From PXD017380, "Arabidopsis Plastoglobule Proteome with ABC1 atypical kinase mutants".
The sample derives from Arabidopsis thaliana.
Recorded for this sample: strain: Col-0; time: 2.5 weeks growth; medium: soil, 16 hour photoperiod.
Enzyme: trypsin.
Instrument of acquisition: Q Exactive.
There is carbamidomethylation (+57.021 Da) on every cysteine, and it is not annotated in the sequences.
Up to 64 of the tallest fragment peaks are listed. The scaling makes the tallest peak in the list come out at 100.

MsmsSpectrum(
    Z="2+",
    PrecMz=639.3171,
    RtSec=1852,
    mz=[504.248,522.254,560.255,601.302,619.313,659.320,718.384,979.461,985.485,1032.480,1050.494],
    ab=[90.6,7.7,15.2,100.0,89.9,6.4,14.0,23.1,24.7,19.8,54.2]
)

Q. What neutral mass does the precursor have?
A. Mass (neutral) 1276.620 Da, computed as (m/z − 1.00728) × 2.

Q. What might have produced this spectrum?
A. NIANM[+15.9949]VPPYDK, very strong, 99%

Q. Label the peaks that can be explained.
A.
mz,ion
504.248,y4-H2O
522.254,y4
560.255,b5
601.302,y5-H2O
619.313,y5
659.320,b6
718.384,y6
979.461,y8
1032.480,y9-H2O
1050.494,y9